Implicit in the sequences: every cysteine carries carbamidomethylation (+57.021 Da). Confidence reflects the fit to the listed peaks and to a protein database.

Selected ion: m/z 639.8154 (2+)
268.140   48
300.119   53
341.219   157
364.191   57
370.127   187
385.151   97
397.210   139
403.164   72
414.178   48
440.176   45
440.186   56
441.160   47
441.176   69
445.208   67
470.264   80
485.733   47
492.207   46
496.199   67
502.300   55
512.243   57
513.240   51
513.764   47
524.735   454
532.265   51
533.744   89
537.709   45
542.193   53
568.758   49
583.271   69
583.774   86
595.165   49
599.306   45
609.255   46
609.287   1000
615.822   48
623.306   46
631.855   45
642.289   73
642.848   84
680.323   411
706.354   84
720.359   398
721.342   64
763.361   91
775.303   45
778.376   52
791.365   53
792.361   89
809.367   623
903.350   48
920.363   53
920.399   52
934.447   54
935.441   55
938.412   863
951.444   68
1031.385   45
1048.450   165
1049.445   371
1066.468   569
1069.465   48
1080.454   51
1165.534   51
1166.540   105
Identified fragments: 397.210 [y3 +SYK]; 512.243 [y4 +D]; 609.287 [y5 +P]; 680.323 [y6 +A]; 809.367 [y7 +E]; 938.412 [y8 +E]; 1066.468 [y9 +Q]; 533.744 [y9++]; 1165.534 [y10 +V]; 583.271 [y10++]; 341.219 [b3 +LVQ]; 470.264 [b4 +E]; 599.306 [b5 +E]; 791.365 [y7-H2O]; 920.399 [y8-H2O]; 1048.450 [y9-H2O]; 1049.445 [y9-NH3]; 524.735 [y9-H2O++]; 951.444 [b9-H2O]; 300.119 [int PDS]; 583.774 [y10++ 13C]
Call: LVQEEAPDSYK (confidence 0.99)
PTMs: none; Molecular formula: C56H87N13O21; Calculated monoisotopic mass: 1277.6139 Da; Intensity explained: 65%; Backbone bonds with an ion: 8 of 10; Residues whose order the peaks leave open: S9-K11

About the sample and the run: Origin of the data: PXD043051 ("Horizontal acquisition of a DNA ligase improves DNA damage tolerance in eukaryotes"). Species of origin: Adineta vaga. Recorded for this sample: material: whole animal soluble protein extract. Peptides were produced with trypsin as the protease. The instrument used was timsTOF Pro.